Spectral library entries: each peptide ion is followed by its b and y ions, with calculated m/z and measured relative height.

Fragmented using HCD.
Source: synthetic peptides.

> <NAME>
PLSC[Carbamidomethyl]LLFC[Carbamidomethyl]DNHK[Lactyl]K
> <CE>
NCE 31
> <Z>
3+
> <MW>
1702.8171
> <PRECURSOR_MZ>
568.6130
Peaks
(147.113,100) [y1];
(211.144,62) [b2];
(484.288,51) [y3];
(298.176,34) [b3];
(347.229,25) [y2];
(713.358,25) [y5];
(510.732,17) [y7^2+];
(299.669,15) [y4^2+];
(598.331,11) [y4];
(242.648,7) [y3^2+];
(991.474,6) [b8];
(571.291,5) [b5];
(623.816,2) [y9^2+];
(684.375,1) [b6]

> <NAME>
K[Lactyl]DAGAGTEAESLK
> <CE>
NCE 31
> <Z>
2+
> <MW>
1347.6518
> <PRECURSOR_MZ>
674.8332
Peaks
(147.113,100) [y1];
(905.457,76) [y9];
(572.267,38) [b6];
(316.150,38) [b2];
(444.209,37) [b4];
(547.309,32) [y5];
(515.246,30) [b5];
(476.271,28) [y4];
(676.351,26) [y6];
(260.197,26) [y2];
(337.161,21) [b7^2+];
(347.229,20) [y3];
(777.399,19) [y7];
(517.262,18) [y11^2+];
(453.232,8) [y9^2+];
(802.358,7) [b8];
(437.201,6) [b9^2+];
(1033.516,5) [y11];
(962.479,2) [y10];
(389.203,2) [y7^2+]

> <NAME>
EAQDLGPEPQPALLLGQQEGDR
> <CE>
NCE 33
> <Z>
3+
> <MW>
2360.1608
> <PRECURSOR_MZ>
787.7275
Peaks
(789.349,100) [y7];
(902.433,51) [y8];
(1296.691,44) [y12];
(1015.517,33) [y9];
(175.119,23) [y1];
(1065.485,19) [b10];
(1128.601,16) [y10];
(732.327,14) [y6];
(604.269,13) [y5];
(1233.575,12) [b12];
(557.257,11) [b5];
(347.167,10) [y3];
(476.210,9) [y4];
(840.373,9) [b8];
(614.278,9) [b6];
(329.146,8) [b3];
(648.849,7) [y12^2+];
(444.173,6) [b4];
(761.405,5) [y14^2+];
(1199.638,4) [y11];
(1521.802,4) [y14];
(1346.659,4) [b13];
(201.087,3) [b2];
(937.426,3) [b9]

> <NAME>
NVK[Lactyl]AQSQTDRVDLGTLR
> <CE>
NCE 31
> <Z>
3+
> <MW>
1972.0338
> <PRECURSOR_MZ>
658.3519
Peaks
(880.469,100) [y15^2+];
(780.410,62) [y14^2+];
(680.863,16) [y12^2+];
(414.235,14) [b3];
(559.356,13) [y5];
(175.119,11) [y1];
(573.317,10) [y10^2+];
(744.892,8) [y13^2+];
(637.347,8) [y11^2+];
(465.280,7) [y8^2+];
(674.383,6) [y6];
(214.119,5) [b2];
(485.272,4) [b4];
(929.553,3) [y8];
(288.203,2) [y2];
(446.272,2) [y4];
(773.452,2) [y7];
(522.793,1) [y9^2+];
(350.685,1) [b6^2+];
(828.421,1) [b7]

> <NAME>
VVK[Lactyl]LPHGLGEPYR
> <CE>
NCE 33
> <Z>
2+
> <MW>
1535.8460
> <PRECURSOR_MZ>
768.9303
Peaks
(1025.516,100) [y9];
(399.260,45) [b3];
(791.405,22) [y7];
(1138.600,16) [y10];
(435.235,13) [y3];
(464.735,12) [y8^2+];
(513.262,12) [y9^2+];
(669.862,10) [y11^2+];
(1338.716,10) [y11];
(928.464,7) [y8];
(175.119,7) [y1];
(621.299,7) [y5];
(199.144,7) [b2];
(512.344,3) [b4];
(1102.625,3) [b10];
(734.383,2) [y6];
(746.456,2) [b6];
(719.396,2) [y12^2+];
(569.804,1) [y10^2+]

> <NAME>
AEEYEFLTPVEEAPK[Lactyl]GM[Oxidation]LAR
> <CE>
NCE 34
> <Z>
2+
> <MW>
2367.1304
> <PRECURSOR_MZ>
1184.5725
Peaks
(1385.709,100) [y12];
(175.119,86) [y1];
(201.087,77) [b2];
(330.130,65) [b3];
(860.466,30) [y7];
(1486.757,22) [y13];
(493.193,18) [b4];
(1060.546,17) [y9];
(931.503,17) [y8];
(769.304,12) [b6];
(1189.588,11) [y10];
(1599.841,10) [y14];
(563.297,10) [y5];
(246.156,9) [y2];
(622.235,9) [b5];
(359.240,8) [y3]

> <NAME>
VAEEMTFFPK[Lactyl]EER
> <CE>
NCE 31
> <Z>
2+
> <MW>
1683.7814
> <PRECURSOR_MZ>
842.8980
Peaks
(730.373,100) [y5];
(1125.557,64) [y8];
(877.441,59) [y6];
(1024.510,56) [y7];
(171.113,44) [b2];
(175.119,33) [y1];
(1256.598,31) [y9];
(300.155,21) [b3];
(429.198,17) [b4];
(1385.641,14) [y10];
(304.162,13) [y2];
(633.320,6) [y4];
(433.204,6) [y3];
(439.224,5) [y6^2+];
(1514.683,5) [y11];
(560.238,4) [b5];
(808.355,4) [b7];
(661.286,4) [b6];
(512.759,1) [y7^2+];
(1585.720,1) [y12];
(1252.592,1) [b10];
(1381.634,1) [b11]

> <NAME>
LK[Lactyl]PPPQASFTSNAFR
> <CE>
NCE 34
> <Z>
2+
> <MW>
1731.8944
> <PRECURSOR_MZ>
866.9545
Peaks
(661.828,100) [y12^2+];
(710.354,60) [y13^2+];
(1419.702,42) [y13];
(1225.596,35) [y11];
(613.302,25) [y11^2+];
(1000.485,19) [y9];
(1322.649,14) [y12];
(929.448,13) [y8];
(314.207,12) [b2];
(175.119,8) [y1];
(1128.543,5) [y10];
(695.347,5) [y6];
(842.416,4) [y7];
(594.299,3) [y5];
(564.775,2) [y10^2+];
(411.260,1) [b3]

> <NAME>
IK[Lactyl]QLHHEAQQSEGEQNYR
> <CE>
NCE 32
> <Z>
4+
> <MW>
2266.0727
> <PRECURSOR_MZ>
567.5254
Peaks
(766.348,100) [y6];
(580.284,79) [y4];
(579.307,70) [b9^2+];
(452.225,57) [y3];
(643.336,39) [b10^2+];
(515.277,36) [b8^2+];
(175.119,28) [y1];
(338.182,27) [y2];
(895.390,26) [y7];
(386.540,23) [b9^3+];
(709.326,20) [y5];
(314.207,19) [b2];
(686.852,18) [b11^2+];
(479.759,18) [b7^2+];
(415.238,14) [b6^2+];
(1029.548,12) [b8];
(751.373,11) [b12^2+];
(779.884,11) [b13^2+];
(1157.606,10) [b9];
(442.266,10) [b3];
(982.422,9) [y8];
(458.237,8) [b11^3+];
(290.646,7) [y4^2+];
(958.510,6) [b7];
(829.468,5) [b6];
(383.678,5) [y6^2+];
(692.409,5) [b5];
(343.854,5) [b8^3+];
(844.405,4) [b14^2+];
(355.167,2) [y5^2+];
(555.350,2) [b4];
(448.199,2) [y7^2+];
(429.226,1) [b10^3+];
(491.715,1) [y8^2+];
(501.251,1) [b12^3+];
(1110.481,1) [y9];
(908.435,1) [b15^2+];
(619.773,1) [y10^2+];
(977.444,1) [y16^2+];
(320.175,1) [b7^3+];
(1285.665,1) [b10];
(226.616,1) [y3^2+];
(277.161,1) [b6^3+]

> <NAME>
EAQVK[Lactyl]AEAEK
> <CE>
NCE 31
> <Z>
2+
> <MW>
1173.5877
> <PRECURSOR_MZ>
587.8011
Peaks
(547.272,100) [y5];
(201.087,83) [b2];
(747.388,83) [y6];
(846.457,74) [y7];
(147.113,72) [y1];
(329.146,60) [b3];
(347.193,28) [y3];
(276.155,20) [y2];
(476.235,16) [y4];
(974.515,9) [y8];
(428.214,7) [b4];
(487.761,4) [y8^2+];
(450.227,2) [b8^2+];
(423.732,2) [y7^2+]